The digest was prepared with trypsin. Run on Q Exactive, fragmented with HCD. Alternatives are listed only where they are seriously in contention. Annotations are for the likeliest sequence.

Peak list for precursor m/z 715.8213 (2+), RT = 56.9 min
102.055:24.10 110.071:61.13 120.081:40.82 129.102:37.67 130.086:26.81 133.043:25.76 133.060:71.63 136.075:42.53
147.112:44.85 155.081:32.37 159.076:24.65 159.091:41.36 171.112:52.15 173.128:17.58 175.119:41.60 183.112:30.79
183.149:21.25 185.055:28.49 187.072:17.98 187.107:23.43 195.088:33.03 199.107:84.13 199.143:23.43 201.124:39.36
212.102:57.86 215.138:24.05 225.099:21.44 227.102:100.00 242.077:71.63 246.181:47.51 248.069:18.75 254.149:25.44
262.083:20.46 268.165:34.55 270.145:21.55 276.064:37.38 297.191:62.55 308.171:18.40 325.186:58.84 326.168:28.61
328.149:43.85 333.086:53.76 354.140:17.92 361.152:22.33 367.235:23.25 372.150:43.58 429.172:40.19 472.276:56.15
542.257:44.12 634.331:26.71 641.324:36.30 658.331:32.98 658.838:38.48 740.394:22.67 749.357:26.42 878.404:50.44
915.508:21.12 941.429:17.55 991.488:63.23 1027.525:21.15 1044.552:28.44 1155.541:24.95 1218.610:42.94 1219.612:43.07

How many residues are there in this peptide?
It contains 13 residues.

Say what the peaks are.
y3 = 372.150, y4 = 429.172, y5 = 542.257, y6 = 641.324, y7 = 740.394, y9 = 1027.525, b2 = 276.064, b3 = 333.086, y3-18 = 354.140, a2 = 248.069, immonium E = 102.055, immonium H = 110.071, immonium C(cam) = 133.043, immonium W = 159.091

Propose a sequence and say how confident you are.
DC(+57.02)GATWVVLGHSE
Confidence: near certain

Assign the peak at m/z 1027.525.
Ion: y9. m/z: 1027.525. Corresponds to the last 9 residues (TWVVLGHSE), charge 1+.

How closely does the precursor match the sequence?
The m/z calculates to 715.8221, so the error is -1.1 ppm.

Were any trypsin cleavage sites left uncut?
None.